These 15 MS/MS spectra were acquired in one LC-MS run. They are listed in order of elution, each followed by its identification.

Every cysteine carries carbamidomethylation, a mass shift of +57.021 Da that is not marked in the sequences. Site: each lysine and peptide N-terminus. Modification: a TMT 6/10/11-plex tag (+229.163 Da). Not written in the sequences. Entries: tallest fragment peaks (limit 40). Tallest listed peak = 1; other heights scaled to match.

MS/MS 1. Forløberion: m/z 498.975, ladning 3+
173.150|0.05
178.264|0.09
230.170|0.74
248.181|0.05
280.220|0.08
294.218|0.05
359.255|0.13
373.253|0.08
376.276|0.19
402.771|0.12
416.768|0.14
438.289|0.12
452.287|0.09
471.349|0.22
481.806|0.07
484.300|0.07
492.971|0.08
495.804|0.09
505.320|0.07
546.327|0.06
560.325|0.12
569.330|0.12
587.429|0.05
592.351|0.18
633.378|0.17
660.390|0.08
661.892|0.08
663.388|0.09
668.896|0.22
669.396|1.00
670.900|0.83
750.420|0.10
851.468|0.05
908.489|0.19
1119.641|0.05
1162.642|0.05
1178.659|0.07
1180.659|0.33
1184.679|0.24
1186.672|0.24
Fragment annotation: 376.276 [y1]; 505.320 [y2]; 592.351 [y3]; 663.388 [y4]; 750.420 [y5]; 851.468 [y6]; 908.489 [y7]; 587.429 [b1]; 294.218 [b1++]; 373.253 [b3++]; 416.768 [b4++]; 452.287 [b5++]; 495.804 [b6++]; 1119.641 [b7]; 560.325 [b7++]; 492.971 [precursor-H2O+++]; 230.170 [whole tag]
Peptide: KGTSASEK
Estimated probability: 0.99
Lower-ranked matches: -
Explained intensity: 35%
Backbone bonds with an ion: 7 of 7

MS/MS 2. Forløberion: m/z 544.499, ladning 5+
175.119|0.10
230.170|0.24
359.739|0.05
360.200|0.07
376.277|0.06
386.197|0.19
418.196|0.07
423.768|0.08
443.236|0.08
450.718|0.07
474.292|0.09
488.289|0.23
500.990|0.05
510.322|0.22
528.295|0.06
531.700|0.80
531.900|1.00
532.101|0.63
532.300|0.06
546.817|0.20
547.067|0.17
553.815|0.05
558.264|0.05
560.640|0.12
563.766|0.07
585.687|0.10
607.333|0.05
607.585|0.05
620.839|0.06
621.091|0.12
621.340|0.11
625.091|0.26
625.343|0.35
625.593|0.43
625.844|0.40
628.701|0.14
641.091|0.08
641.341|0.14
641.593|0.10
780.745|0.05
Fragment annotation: 175.119 [y1]; 360.200 [y3]; 418.196 [y7++]; 359.739 [b2++]; 423.768 [b3++]; 488.289 [b4++]; 510.322 [b7+++]; 585.687 [b9+++]; 628.701 [b10+++]; 443.236 [y4-CH4SO]; 558.264 [y5-CH4SO]; 386.197 [y7-CH4SO++]; 531.700 [precursor-CH4SO^5]; 230.170 [whole tag]; 531.900 [precursor-CH4SO^5 M+1]; 532.101 [precursor-CH4SO^5 M+2]; 532.300 [precursor-CH4SO^5 M+3]
Peptide: MKQEPVKPEEGRDM(ox)ANR
Estimated probability: 0.99
Lower-ranked matches: -
Explained intensity: 57%
Backbone bonds with an ion: 8 of 16

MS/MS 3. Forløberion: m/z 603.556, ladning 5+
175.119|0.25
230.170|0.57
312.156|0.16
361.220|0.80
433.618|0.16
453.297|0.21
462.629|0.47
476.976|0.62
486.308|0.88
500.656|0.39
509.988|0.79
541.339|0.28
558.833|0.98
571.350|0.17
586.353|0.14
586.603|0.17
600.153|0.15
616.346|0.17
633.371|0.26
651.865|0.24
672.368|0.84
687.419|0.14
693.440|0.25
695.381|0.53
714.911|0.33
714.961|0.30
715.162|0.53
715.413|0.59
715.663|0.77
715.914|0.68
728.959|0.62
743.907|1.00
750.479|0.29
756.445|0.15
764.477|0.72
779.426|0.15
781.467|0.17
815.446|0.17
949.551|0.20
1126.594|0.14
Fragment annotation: 175.119 [y1]; 361.220 [y3]; 672.368 [y6]; 558.833 [y8++]; 616.346 [y9++]; 651.865 [y10++]; 695.381 [y11++]; 743.907 [y12++]; 779.426 [y13++]; 433.618 [b5+++]; 693.440 [b6++]; 462.629 [b6+++]; 728.959 [b7++]; 486.308 [b7+++]; 764.477 [b8++]; 509.988 [b8+++]; 571.350 [b10+++]; 949.551 [b12++]; 633.371 [b12+++]; 781.467 [b14+++]; 600.153 [precursor-NH3^5]; 312.156 [internal-PVD]; 815.446 [internal-PSADSK]; 230.170 [whole tag]
Peptide: EKKPQSAAPSADSKPVDVSR
Estimated probability: 0.99
Lower-ranked matches: -
Explained intensity: 65%
Backbone bonds with an ion: 11 of 19

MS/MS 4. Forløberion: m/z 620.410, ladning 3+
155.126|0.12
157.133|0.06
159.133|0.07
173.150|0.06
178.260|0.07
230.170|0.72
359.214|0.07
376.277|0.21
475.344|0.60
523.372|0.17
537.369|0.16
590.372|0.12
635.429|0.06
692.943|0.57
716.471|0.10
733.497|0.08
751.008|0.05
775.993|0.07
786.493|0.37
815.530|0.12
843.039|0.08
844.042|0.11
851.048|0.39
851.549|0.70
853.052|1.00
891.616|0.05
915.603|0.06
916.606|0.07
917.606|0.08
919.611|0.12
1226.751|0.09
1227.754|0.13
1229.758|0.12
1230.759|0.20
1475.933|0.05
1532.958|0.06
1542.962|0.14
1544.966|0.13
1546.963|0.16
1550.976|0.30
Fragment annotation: 376.277 [y1]; 475.344 [y2]; 590.372 [y3]; 786.493 [y5]; 751.008 [y7++]; 359.214 [b1]; 716.471 [b2]; 537.369 [b3++]; 635.429 [b5++]; 692.943 [b6++]; 230.170 [whole tag]
Peptide: EKKPVDVK
Estimated probability: 0.99
Lower-ranked matches: -
Explained intensity: 38%
Backbone bonds with an ion: 6 of 7

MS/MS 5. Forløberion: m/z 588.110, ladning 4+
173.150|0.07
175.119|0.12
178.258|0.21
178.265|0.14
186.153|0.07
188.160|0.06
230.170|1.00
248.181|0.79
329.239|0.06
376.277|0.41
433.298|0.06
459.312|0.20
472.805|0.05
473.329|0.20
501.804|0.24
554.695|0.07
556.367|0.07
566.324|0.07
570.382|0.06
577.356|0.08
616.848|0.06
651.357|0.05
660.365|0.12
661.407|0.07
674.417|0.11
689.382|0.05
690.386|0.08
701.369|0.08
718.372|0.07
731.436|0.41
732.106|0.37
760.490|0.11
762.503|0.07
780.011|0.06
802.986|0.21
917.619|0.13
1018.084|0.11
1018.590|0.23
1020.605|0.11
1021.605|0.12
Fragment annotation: 376.277 [y1]; 917.619 [y4]; 459.312 [y4++]; 674.417 [y8++]; 501.804 [b5++]; 566.324 [b6++]; 616.848 [b7++]; 660.365 [b8++]; 651.357 [b8-H2O++]; 230.170 [whole tag]
Peptide: SNKVDETSLPSKK
Estimated probability: 0.99
Lower-ranked matches: -
Explained intensity: 36%
Backbone bonds with an ion: 6 of 12

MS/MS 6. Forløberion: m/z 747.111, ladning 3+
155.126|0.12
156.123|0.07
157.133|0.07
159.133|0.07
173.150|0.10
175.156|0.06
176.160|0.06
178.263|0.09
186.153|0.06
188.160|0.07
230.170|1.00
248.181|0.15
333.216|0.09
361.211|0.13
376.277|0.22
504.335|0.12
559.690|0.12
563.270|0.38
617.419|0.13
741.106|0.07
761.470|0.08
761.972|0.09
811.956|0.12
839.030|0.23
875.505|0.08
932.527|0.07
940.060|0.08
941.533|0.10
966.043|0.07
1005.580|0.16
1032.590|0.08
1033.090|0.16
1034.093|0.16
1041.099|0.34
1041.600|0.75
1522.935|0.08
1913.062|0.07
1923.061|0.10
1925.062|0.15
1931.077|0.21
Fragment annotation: 376.277 [y1]; 504.335 [y2]; 617.419 [y3]; 875.505 [y5]; 839.030 [y8++]; 559.690 [y8+++]; 940.060 [y10++]; 361.211 [b1]; 563.270 [b3]; 811.956 [b8++]; 932.527 [b10++]; 333.216 [a1]; 741.106 [precursor-H2O+++]; 230.170 [whole tag]
Peptide: MSDSKKEELQK
Estimated probability: 0.99
Lower-ranked matches: -
Explained intensity: 45%
Backbone bonds with an ion: 6 of 10

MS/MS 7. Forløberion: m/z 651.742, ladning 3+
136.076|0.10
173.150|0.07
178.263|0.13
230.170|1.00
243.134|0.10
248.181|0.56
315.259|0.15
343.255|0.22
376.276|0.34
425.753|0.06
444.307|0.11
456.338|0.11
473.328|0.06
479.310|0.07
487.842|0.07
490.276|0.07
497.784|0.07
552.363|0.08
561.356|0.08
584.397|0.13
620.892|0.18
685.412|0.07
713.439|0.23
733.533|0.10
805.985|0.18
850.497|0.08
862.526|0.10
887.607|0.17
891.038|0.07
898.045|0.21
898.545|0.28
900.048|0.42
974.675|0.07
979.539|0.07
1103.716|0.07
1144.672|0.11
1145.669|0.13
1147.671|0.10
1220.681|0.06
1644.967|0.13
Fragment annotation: 376.276 [y1]; 733.533 [y2]; 974.675 [y4]; 487.842 [y4++]; 1103.716 [y5]; 552.363 [y5++]; 620.892 [y6++]; 685.412 [y7++]; 805.985 [y9++]; 343.255 [b1]; 456.338 [b2]; 584.397 [b3]; 713.439 [b4]; 850.497 [b5]; 425.753 [b5++]; 979.539 [b6]; 490.276 [b6++]; 1220.681 [b8]; 315.259 [a1]; 230.170 [whole tag]
Peptide: ILQEHEQIKK
Estimated probability: 0.99
Lower-ranked matches: -
Explained intensity: 52%
Backbone bonds with an ion: 8 of 9

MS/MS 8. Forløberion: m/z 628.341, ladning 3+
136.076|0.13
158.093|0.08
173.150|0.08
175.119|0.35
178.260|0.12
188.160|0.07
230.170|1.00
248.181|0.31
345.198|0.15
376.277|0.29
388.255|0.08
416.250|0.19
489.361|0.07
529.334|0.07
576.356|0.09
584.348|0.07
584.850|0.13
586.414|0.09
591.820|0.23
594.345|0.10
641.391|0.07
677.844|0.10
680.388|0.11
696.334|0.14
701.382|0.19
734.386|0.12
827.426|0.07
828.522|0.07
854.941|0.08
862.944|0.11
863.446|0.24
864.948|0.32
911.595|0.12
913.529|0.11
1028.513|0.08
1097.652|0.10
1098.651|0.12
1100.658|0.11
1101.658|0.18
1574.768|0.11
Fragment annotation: 175.119 [y1]; 696.334 [y6]; 591.820 [y8++]; 677.844 [y10++]; 734.386 [y11++]; 416.250 [b1]; 529.334 [b2]; 701.382 [b4]; 594.345 [b6++]; 680.388 [b8++]; 158.093 [y1-NH3]; 388.255 [a1]; 136.076 [Y immonium]; 230.170 [whole tag]
Peptide: WIGDKEATYGER
Estimated probability: 0.99
Lower-ranked matches: -
Explained intensity: 46%
Backbone bonds with an ion: 6 of 11

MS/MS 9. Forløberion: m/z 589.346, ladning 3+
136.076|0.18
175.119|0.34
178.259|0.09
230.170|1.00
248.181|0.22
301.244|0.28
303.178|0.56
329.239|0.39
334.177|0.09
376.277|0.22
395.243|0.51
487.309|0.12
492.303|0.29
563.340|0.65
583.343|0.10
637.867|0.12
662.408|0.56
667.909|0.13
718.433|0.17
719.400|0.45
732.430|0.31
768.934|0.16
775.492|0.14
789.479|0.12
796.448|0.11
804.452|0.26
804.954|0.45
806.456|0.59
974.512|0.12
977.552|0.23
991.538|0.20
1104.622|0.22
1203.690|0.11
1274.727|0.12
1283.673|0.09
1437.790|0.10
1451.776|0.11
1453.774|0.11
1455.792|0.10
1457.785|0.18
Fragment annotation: 175.119 [y1]; 303.178 [y2]; 789.479 [y4]; 395.243 [y4++]; 991.538 [y6]; 1104.622 [y7]; 1203.690 [y8]; 1274.727 [y9]; 637.867 [y9++]; 1437.790 [y10]; 719.400 [y10++]; 329.239 [b1]; 492.303 [b2]; 563.340 [b3]; 662.408 [b4]; 775.492 [b5]; 977.552 [b7]; 667.909 [b8++]; 732.430 [b9++]; 974.512 [y6-NH3]; 301.244 [a1]; 583.343 [precursor-H2O+++]; 334.177 [internal-YAV]; 487.309 [internal-KE]; 136.076 [Y immonium]; 230.170 [whole tag]
Peptide: VYAVLSDKEQR
Estimated probability: 0.99
Lower-ranked matches: -
Explained intensity: 72%
Backbone bonds with an ion: 9 of 10

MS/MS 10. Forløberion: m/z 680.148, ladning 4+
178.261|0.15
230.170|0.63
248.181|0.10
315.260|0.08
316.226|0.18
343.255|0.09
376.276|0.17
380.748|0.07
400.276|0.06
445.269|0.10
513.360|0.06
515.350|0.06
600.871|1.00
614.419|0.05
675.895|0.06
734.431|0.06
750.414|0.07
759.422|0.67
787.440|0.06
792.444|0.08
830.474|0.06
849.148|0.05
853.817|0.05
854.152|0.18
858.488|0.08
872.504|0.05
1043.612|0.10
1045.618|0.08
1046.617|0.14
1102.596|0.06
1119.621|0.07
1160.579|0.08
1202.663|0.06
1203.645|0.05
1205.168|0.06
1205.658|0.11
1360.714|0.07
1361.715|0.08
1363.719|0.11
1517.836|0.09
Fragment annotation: 376.276 [y1]; 316.226 [y3++]; 380.748 [y4++]; 445.269 [y5++]; 1119.621 [y7]; 1517.836 [y11]; 759.422 [y11++]; 792.444 [y17+++]; 343.255 [b1]; 400.276 [b2]; 513.360 [b3]; 600.871 [b7++]; 515.350 [y2-NH3]; 614.419 [y3-NH3]; 872.504 [y5-NH3]; 1102.596 [y7-NH3]; 750.414 [y11-H2O++]; 734.431 [b10-H2O++]; 315.260 [a1]; 675.895 [precursor-NH3++++]; 230.170 [whole tag]
Peptide: LGINKTDPSTLTEEEVRK
Estimated probability: 0.99
Lower-ranked matches: -
Explained intensity: 69%
Backbone bonds with an ion: 9 of 17

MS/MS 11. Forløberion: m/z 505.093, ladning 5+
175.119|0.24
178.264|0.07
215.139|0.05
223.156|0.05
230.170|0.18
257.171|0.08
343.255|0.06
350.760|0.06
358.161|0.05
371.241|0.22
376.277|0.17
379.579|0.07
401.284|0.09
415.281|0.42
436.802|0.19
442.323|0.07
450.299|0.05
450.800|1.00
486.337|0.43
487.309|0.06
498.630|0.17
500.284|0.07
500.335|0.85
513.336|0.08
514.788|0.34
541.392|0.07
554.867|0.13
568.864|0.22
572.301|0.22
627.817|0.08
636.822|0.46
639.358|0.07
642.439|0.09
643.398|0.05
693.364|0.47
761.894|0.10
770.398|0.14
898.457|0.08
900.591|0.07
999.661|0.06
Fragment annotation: 175.119 [y1]; 371.241 [y3]; 500.284 [y4]; 514.788 [y8++]; 572.301 [y9++]; 636.822 [y10++]; 693.364 [y11++]; 761.894 [y12++]; 343.255 [b1]; 350.760 [b2++]; 415.281 [b3++]; 900.591 [b4]; 450.800 [b4++]; 999.661 [b5]; 500.335 [b5++]; 568.864 [b6++]; 379.579 [b6+++]; 498.630 [b9+++]; 639.358 [y5-NH3]; 770.398 [y6-NH3]; 898.457 [y7-NH3]; 627.817 [y10-H2O++]; 358.161 [internal-LED]; 487.309 [internal-KE]; 230.170 [whole tag]
Peptide: LKEAVHLEDLQMREPVR
Estimated probability: 0.99
Lower-ranked matches: -
Explained intensity: 77%
Backbone bonds with an ion: 12 of 16

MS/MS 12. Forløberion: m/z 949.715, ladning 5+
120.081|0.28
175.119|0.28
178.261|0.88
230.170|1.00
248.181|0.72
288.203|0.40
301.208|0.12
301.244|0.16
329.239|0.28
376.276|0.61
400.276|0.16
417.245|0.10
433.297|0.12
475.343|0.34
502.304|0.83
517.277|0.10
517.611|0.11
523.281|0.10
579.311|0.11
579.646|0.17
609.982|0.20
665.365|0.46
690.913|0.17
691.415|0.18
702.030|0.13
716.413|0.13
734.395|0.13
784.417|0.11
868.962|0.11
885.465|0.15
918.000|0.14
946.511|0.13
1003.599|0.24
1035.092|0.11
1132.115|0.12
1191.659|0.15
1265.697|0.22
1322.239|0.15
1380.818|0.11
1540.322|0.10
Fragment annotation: 175.119 [y1]; 288.203 [y2]; 417.245 [y3]; 885.465 [y7]; 1380.818 [y11]; 690.913 [y11++]; 1035.092 [y15++]; 1191.659 [y18++]; 301.208 [b1]; 400.276 [b2]; 1003.599 [b5]; 502.304 [b5++]; 665.365 [b8++]; 784.417 [b10++]; 523.281 [b10+++]; 120.081 [F immonium]; 230.170 [whole tag]; 691.415 [y11++ M+1]
Peptide: AVMKDPNDHTVCYLLFANQSEKDILLRPELEELR
Estimated probability: 0.90
Lower-ranked matches: -
Explained intensity: 49%
Backbone bonds with an ion: 12 of 33

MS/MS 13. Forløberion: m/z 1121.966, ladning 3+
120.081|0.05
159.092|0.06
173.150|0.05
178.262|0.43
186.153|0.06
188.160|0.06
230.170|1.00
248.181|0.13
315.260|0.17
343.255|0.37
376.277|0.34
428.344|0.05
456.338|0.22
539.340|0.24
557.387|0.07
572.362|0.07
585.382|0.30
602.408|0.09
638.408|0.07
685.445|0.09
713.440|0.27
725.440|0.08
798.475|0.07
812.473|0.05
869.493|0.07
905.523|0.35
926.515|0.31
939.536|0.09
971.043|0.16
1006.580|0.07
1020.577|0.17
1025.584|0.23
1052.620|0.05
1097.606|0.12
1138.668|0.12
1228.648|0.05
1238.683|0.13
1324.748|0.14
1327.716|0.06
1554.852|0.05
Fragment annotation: 376.277 [y1]; 539.340 [y2]; 638.408 [y3]; 725.440 [y4]; 812.473 [y5]; 869.493 [y6]; 926.515 [y7]; 1025.584 [y8]; 1138.668 [y9]; 1324.748 [y10]; 1554.852 [y12]; 343.255 [b1]; 456.338 [b2]; 585.382 [b3]; 713.440 [b4]; 939.536 [b6]; 1052.620 [b7]; 1238.683 [b9]; 798.475 [b10++]; 905.523 [b12++]; 971.043 [b13++]; 1020.577 [b14++]; 315.260 [a1]; 428.344 [a2]; 557.387 [a3]; 685.445 [a4]; 572.362 [internal-DKV]; 159.092 [W immonium]; 230.170 [whole tag]
Peptide: LIEQPELADKVDMVWIVGGSSVYK
Estimated probability: 0.99
Lower-ranked matches: -
Explained intensity: 82%
Backbone bonds with an ion: 20 of 23

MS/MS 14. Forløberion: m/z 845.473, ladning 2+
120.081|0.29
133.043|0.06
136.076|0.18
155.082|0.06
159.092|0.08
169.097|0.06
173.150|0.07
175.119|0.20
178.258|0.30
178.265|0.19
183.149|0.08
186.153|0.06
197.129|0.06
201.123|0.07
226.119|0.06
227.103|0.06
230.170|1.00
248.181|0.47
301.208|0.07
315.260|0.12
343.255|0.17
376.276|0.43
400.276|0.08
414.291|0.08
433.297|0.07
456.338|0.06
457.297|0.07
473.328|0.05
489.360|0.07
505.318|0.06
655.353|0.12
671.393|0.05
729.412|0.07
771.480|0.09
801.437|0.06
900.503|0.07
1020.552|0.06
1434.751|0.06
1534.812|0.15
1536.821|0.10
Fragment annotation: 175.119 [y1]; 343.255 [b1]; 457.297 [b2]; 671.393 [b4]; 315.260 [a1]; 120.081 [F immonium]; 230.170 [whole tag]
Peptide: LNVDEVFEQLVR
Estimated probability: 0.90
Lower-ranked matches: -
Explained intensity: 35%
Backbone bonds with an ion: 4 of 11

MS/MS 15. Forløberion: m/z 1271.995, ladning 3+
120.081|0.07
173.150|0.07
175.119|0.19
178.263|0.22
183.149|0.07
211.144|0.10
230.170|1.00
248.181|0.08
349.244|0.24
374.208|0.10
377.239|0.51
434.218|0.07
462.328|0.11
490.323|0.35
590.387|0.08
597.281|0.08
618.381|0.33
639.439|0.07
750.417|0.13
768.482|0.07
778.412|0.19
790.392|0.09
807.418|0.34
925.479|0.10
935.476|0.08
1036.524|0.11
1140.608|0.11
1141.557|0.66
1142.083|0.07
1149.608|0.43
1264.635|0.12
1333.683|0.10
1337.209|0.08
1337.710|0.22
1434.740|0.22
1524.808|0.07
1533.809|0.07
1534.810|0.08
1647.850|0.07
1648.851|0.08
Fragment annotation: 175.119 [y1]; 434.218 [y3]; 597.281 [y4]; 807.418 [y6]; 935.476 [y7]; 1036.524 [y8]; 1149.608 [y9]; 1264.635 [y10]; 1434.740 [y12]; 1533.809 [y13]; 1647.850 [y14]; 1337.209 [y21++]; 377.239 [b1]; 490.323 [b2]; 618.381 [b3]; 778.412 [b4]; 925.479 [b5]; 1141.557 [b7]; 790.392 [y6-NH3]; 1333.683 [b9-H2O]; 349.244 [a1]; 462.328 [a2]; 590.387 [a3]; 750.417 [a4]; 183.149 [internal-PL-CO]; 211.144 [internal-PL]; 374.208 [internal-PLY]; 639.439 [internal-PLAK]; 768.482 [internal-PLAKE]; 120.081 [F immonium]; 230.170 [whole tag]; 1337.710 [y21++ M+1]; 1534.810 [y13 M+1]; 1648.851 [y14 M+1]
Peptide: FLQCFTDPLAKEEENVGIDITQPLYMQR
Estimated probability: 0.99
Lower-ranked matches: -
Explained intensity: 91%
Backbone bonds with an ion: 17 of 27

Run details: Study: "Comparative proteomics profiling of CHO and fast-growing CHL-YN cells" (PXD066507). The sample was obtained from Cricetulus griseus. The study compares the proteomes of antibody-producing Chinese hamster lung (CHL-YN) cells, antibody-producing CHO-K1 cells and Chinese hamster lung tissue. The aim is to find which features of the fast-growing CHL-YN host come from the tissue and which are unique to the cell line. Biological triplicates of each group were TMT10plex-labelled, pooled and fractionated into 24 fractions, so each run holds all groups. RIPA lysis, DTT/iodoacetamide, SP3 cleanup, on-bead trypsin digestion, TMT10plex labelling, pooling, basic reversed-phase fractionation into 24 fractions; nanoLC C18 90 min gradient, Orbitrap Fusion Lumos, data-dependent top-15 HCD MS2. Sample conditions: tmt channels: CHO-K1-IgG cells, CHL-YN-IgG cells, lung tissue (triplicates); fraction: 12. Enzyme: trypsin. Run on Orbitrap Fusion Lumos, fragmented with HCD.